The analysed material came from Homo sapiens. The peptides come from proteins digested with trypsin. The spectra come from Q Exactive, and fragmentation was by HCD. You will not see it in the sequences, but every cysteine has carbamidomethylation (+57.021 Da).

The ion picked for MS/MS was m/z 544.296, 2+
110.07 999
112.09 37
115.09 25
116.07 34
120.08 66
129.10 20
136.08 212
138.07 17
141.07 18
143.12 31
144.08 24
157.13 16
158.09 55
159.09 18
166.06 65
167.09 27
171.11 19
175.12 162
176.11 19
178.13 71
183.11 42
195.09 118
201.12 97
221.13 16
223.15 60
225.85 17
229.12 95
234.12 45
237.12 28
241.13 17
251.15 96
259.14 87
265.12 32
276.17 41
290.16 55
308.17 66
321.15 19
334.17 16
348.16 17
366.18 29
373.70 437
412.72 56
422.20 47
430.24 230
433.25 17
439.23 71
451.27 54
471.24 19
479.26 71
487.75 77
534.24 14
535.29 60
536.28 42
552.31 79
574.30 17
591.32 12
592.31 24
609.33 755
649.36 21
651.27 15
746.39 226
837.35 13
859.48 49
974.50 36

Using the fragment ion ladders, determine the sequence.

The neutral mass of the precursor (m/z 544.296, 2+) is 1086.577 Da.

y series | from C-terminus | start H2O + H+ (19.018):
y1 175.12: +156.10 = R
y2 276.17: +101.05 = T
y3 439.23: +163.06 = Y
y4 552.31: +113.08 = L/I
y5 609.33: +57.02 = G
y6 746.39: +137.06 = H
y7 859.48: +113.09 = L/I
y8 974.50: +115.02 = D
MH+ minus the last y ion: 113.08 = L/I

The b-ion series, read from the N-terminus, with a start of 1.007 (one proton):
b2 229.12: +228.11 = perhaps D + L/I, or E + V, or M + P (order unknown)
b4 479.26: +250.14 = perhaps H + L/I (order unknown)
b5 536.28: +57.02 = G
b6 649.36: +113.08 = L/I
Subtracting water and the last b ion from MH+: 420.21 = a gap, not read here

The sequence assigned to this spectrum is LDLHGLYTR, and its computed mass is 1086.582 Da. Caveat: nothing in these steps tells L from I.

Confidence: confident, 99%
Fragment matches: {"110.07": "imm H", "112.09": "imm R-NH3", "136.08": "imm Y", "143.12": "GL-CO internal", "158.09": "y1-NH3", "167.09": "HG-CO internal", "171.11": "GL internal", "175.12": "y1", "195.09": "HG internal", "201.12": "a2", "223.15": "LH-CO internal", "229.12": "b2", "237.12": "YT-CO internal", "251.15": "LH internal", "259.14": "y2-NH3", "265.12": "YT internal", "276.17": "y2", "308.17": "LHG internal", "334.17": "GLY internal", "366.18": "DLH internal", "373.70": "y6++", "422.20": "y3-NH3", "430.24": "y7++", "439.23": "y3", "451.27": "a4", "471.24": "HGLY internal", "479.26": "b4", "487.75": "y8++", "535.29": "precursor-H2O++", "536.28": "b5", "552.31": "y4", "591.32": "y5-H2O", "592.31": "y5-NH3", "609.33": "y5", "649.36": "b6", "746.39": "y6", "859.48": "y7", "974.50": "y8"}